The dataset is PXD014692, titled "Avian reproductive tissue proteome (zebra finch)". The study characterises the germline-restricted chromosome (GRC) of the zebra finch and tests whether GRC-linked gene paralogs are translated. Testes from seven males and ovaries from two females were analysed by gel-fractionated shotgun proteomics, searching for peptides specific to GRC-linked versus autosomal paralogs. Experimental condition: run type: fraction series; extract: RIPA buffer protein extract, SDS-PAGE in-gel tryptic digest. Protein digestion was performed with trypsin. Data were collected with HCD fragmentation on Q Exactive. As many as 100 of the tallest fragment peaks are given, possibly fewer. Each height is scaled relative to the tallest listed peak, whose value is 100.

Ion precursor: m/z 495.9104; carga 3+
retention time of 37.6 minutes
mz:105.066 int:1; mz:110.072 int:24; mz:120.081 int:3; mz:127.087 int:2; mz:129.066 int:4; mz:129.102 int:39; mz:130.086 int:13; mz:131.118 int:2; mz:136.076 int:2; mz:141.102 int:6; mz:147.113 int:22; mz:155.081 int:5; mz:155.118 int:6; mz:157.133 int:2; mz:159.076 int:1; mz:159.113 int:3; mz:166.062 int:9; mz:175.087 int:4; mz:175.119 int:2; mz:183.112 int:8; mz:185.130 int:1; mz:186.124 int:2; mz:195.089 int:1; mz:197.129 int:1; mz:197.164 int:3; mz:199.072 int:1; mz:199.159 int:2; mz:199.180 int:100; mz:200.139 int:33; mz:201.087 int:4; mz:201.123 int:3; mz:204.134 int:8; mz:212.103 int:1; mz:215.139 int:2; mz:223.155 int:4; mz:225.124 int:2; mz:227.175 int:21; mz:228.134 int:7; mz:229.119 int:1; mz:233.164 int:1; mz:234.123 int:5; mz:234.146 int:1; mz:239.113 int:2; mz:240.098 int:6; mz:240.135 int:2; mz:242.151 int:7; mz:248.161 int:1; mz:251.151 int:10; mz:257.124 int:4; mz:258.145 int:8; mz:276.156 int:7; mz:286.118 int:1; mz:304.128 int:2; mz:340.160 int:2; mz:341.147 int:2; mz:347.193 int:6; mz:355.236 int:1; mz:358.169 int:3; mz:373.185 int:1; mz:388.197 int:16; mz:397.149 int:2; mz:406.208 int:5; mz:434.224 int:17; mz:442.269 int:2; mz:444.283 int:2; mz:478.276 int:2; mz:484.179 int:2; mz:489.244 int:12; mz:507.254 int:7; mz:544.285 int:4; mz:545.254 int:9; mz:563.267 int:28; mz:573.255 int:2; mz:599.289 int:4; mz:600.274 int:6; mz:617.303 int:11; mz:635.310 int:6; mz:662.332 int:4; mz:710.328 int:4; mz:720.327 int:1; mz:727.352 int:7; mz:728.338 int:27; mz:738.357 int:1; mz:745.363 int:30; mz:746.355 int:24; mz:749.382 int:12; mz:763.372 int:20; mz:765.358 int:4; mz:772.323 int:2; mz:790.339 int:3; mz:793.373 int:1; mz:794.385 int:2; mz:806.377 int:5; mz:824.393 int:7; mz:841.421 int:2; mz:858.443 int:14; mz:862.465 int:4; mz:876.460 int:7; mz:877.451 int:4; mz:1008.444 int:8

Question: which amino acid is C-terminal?
Lysine, i.e. K.

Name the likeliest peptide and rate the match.
NIIHGSDSVESAQ(deam)K
Confidence: 0.99
Runners-up: none found

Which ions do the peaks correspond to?
y1-H2O+ 129.102; a2+ 200.139; y5+ 563.267; immonium H 110.072; y1+ 147.113; y4+ 434.224; y1-NH3+ 130.086; y5-H2O+ 545.254; y10+ 1008.444; y2-H2O+ 258.145; b8+ 824.393; y2+ 276.156; b2+ 228.134; y3+ 347.193; b8-H2O+ 806.377; y6+ 662.332; int HGSD 397.149; y11++ 573.255; b4+ 478.276; b7-NH3+ 720.327

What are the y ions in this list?
y1, y2, y3, y4, y5, y6, y10 and y11.

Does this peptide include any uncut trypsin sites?
Zero.

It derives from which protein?
Nucleoside diphosphate kinase (NME2, A0A674GK92), residues 288 to 301; it is shared, with other genes numbering 1.

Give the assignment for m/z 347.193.
m/z 347.193 represents y3+, namely the last 3 residues (AQK), charge 1+.